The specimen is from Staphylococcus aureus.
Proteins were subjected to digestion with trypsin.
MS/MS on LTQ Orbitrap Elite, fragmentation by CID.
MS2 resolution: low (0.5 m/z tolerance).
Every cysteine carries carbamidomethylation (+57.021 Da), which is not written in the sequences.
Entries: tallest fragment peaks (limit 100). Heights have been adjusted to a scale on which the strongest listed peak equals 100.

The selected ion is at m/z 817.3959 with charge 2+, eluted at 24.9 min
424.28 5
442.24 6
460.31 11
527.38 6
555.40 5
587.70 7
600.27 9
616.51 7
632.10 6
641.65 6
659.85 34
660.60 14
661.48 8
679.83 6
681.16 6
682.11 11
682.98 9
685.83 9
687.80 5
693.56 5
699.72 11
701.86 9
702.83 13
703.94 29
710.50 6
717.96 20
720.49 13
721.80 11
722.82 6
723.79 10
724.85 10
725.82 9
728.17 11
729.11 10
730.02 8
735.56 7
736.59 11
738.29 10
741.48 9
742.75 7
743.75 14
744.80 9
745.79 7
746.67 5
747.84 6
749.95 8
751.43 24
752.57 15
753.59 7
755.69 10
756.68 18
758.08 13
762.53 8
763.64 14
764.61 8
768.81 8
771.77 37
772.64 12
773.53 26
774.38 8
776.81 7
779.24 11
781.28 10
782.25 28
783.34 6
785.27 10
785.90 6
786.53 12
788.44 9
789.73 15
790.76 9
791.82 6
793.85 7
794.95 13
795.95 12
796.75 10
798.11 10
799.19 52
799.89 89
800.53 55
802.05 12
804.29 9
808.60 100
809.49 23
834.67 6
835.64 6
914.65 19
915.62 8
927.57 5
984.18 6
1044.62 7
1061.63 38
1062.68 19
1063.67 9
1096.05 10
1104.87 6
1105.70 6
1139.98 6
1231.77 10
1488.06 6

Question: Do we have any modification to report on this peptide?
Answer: No, none to report.

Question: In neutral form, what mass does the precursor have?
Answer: Mass (neutral) 1632.777 Da, computed as (m/z − 1.00728) × 2.

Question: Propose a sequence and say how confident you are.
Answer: EADSGIFYYQNAKK - 0.99

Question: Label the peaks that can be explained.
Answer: p-H2O 2+ = 808.60 | y8 = 1061.63 | y11 2+ = 659.85 | y6 = 751.43 | y8 isotope = 1062.68 | y7 = 914.65 | y6 isotope = 752.57 | b7 = 720.49 | b5 or y4 = 460.31 | y10 = 1231.77 | y7 isotope = 915.62 | y8-NH3 = 1044.62 | y10 2+ = 616.51 | b6-H2O = 555.40

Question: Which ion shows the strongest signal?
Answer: m/z 808.60, ion p-H2O 2+, the whole peptide after loss of water.

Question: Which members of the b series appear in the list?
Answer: b7.